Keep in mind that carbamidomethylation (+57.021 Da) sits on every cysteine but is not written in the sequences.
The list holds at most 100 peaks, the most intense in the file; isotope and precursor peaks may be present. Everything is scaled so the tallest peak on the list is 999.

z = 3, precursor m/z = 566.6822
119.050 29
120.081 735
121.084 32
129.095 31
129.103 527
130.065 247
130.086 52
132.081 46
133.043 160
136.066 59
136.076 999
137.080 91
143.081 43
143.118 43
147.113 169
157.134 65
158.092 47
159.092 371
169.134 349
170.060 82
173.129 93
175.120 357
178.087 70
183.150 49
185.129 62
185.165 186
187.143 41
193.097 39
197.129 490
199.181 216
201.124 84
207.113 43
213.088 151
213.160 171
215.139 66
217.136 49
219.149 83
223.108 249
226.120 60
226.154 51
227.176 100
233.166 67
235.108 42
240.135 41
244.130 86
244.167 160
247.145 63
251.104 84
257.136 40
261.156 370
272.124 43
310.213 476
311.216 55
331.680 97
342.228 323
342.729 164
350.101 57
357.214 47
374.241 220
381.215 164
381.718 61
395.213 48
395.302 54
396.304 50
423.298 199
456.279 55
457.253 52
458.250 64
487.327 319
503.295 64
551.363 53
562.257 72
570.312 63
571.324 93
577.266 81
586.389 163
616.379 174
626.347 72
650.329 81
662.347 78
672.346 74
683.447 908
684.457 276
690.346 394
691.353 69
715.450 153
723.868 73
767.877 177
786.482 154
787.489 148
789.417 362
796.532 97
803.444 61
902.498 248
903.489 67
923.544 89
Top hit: VKDSM(+15.99)LVLLPVLLNK
Assignment confidence: 0.99
Next best: nothing close
PTMs: oxidation on M5 | Chemical formula: C78H140N18O21S | Theoretical neutral mass: 1697.0161 Da | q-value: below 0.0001 | Species: Mus musculus | Neutral mass: 1697.025 Da | Order taken from the database: V1-M5
Peak assignments: y6 at 683.45; y1-H2O at 129.10; int. LPV at 310.21; b6 at 690.35; y2 at 261.16; b7 at 789.42; y6++ at 342.23; y4 at 487.33; y6 M+1 at 684.46; b8 at 902.50; y3 at 374.24; int. VLLP at 423.30; y1 at 147.11; y6++ M+1 at 342.73; y5 at 586.39; y4++ at 244.17; y7 at 796.53; y2-NH3 at 244.13; b5 at 577.27; b6-H2O at 672.35; b6 M+1 at 691.35; int. DSM(+15.99) at 350.10; int. LPV M+1 at 311.22; y1-NH3 at 130.09; b7++ at 395.21; y3-NH3 at 357.21

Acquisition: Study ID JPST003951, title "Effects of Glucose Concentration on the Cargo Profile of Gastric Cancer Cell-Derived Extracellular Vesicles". Sample organism: Mus musculus. The sample: strain: GAN-KP gastric cancer cells; material: extracellular vesicles from conditioned medium. Proteins were subjected to digestion with trypsin. Measured on Q Exactive.